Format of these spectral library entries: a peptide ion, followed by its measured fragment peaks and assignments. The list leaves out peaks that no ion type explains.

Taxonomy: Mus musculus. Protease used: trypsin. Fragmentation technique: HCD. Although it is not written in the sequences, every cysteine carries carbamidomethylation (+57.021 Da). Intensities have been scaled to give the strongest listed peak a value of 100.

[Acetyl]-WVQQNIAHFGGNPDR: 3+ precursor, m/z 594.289
175.119 <76> (y1)
201.103 <100> (a1)
299.170 <17> (int(NIA))
300.170 <92> (a2)
310.154 <14> (b2-H2O)
328.163 <16> (b2)
371.167 <11> (int(QQN))
387.197 <17> (y3)
450.208 <32> (y8 2+)
485.728 <17> (y9 2+)
558.265 <10> (y5)
599.293 <13> (y11 2+)
615.283 <81> (y6)
654.312 <11> (y12-H2O 2+)
654.807 <21> (y12-NH3 2+)
663.323 <13> (y12 2+)
698.322 <9> (b5)
718.345 <37> (y13-H2O 2+)
718.839 <69> (y13-NH3 2+)
727.357 <33> (y13 2+)
762.351 <84> (y7)
776.877 <12> (y14 2+)
811.406 <9> (b6)
899.408 <64> (y8)
970.448 <54> (y9)
1083.522 <11> (y10)
1197.558 <11> (y11)
ID confidence: fairly confident, 90%

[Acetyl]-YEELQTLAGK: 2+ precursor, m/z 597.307
84.045 <5> (imm. E-H2O)
84.081 <11> (imm. K-NH3)
86.097 <32> (imm. L/I)
101.071 <5> (imm. Q)
102.055 <5> (imm. E)
129.066 <2> (int(AG))
129.102 <15> (y1-H2O)
130.086 <5> (y1-NH3)
136.076 <36> (imm. Y)
147.113 <11> (y1)
157.134 <2> (int(LA-CO))
178.086 <100> (a1)
185.129 <2> (int(LA))
186.124 <4> (y2-H2O)
187.108 <3> (y2-NH3)
187.144 <7> (int(TL-CO))
197.129 <5> (int(TL-H2O))
204.135 <16> (y2)
215.139 <6> (int(TL))
242.150 <5> (int(LQ))
259.092 <3> (int(EE))
275.171 <21> (y3)
307.129 <43> (a2)
317.113 <9> (b2-H2O)
325.187 <4> (int(LQT-H2O))
335.123 <28> (b2)
343.197 <5> (int(LQT))
371.195 <3> (int(ELQ))
388.256 <11> (y4)
464.166 <21> (b3)
472.238 <4> (int(ELQT))
489.305 <16> (y5)
577.250 <3> (b4)
599.353 <3> (y6-H2O)
600.337 <8> (y6-NH3)
617.366 <13> (y6)
730.449 <16> (y7)
806.348 <3> (b6)
841.474 <3> (y8-H2O)
859.488 <26> (y8)
988.539 <6> (y9)
ID confidence: fairly confident, 85%